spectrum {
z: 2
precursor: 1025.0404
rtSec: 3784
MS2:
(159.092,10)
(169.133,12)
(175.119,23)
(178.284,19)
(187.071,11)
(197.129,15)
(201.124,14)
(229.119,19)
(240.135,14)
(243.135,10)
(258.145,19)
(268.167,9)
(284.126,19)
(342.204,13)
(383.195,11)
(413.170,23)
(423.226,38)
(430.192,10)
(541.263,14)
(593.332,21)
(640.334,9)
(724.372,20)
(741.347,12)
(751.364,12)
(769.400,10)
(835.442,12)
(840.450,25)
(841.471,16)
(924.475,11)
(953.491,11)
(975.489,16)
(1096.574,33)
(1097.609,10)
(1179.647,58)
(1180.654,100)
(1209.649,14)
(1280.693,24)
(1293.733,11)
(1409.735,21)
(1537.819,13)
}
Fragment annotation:
423.226  y3 +FEK
593.332  y5 +GI
724.372  y6 +M
924.475  y8 +SL
1096.574  y10 +AT
1209.649  y11 +L
1280.693  y12 +A
1409.735  y13 +E
1537.819  y14 +K
975.489  y18(2+)
197.129  b2 +VP
268.167  b3 +A
383.195  b4 +D
640.334  b6 +EK
953.491  b9 +EAL
258.145  y2-H2O
751.364  b7-H2O
169.133  a2
187.071  internal AD
201.124  internal SL
284.126  internal PAD
413.170  internal PADE
541.263  internal PADEK
Ranked matches:
1) VPADEKEALATSLMGIFEK	0.99
Chemical formula: C91H149N21O30S; Backbone bonds with an ion: 13 of 18; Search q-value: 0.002; Order not shown by the fragments: A10-T11, S12-L13, G15-I16, F17-K19

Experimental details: Protein cleavage by trypsin. Measured on Orbitrap Fusion Lumos.